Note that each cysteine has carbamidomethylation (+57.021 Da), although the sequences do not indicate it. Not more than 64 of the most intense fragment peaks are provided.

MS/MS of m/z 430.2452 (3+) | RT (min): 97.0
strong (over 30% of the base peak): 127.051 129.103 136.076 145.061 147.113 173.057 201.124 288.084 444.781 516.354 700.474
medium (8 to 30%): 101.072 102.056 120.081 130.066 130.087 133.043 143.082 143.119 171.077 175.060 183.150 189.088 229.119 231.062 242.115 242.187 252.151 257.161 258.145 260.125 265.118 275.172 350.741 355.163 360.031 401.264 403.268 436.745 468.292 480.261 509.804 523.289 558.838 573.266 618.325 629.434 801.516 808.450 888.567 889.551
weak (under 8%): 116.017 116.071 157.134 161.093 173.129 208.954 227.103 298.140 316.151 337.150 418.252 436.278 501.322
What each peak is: {"y1": 147.113, "y2": 275.172, "y3": 403.268, "y4": 516.354, "y5": 629.434, "y6": 700.474, "y6^2": 350.741, "y7": 801.516, "y7^2": 401.264, "y8^2": 444.781, "y9^2": 501.322, "y10^2": 558.838, "b2": 173.057, "b3": 288.084, "y1-18": 129.103, "y1-17": 130.087, "y2-18": 257.161, "y2-17": 258.145, "a2": 145.061, "int STA-18": 242.115, "int STA": 260.125, "int DLS-18": 298.140, "int DLS": 316.151, "imm. Q": 101.072}
Leading candidate: GDDLSTAILKQK
Certainty: 99%
Next best: none
PTMs: none
Chemical formula: C55H97N15O20
Mass error: +8.0 ppm
Share of listed intensity explained: 46%
Bonds covered: 10 of 11
Protein: Transitional endoplasmic reticulum ATPase (VCP, P55072)
Protein positions: 9-20
Protein's organism: Homo sapiens
Neutral mass: 1287.714 Da
Order taken from the database: G1-D2

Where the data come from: The sample material stems from Homo sapiens. Conditions of this sample: material: colorectal tissue, microdissected cells (FFPE); clinical group: adenoma. The digest was prepared with trypsin. These are HCD spectra.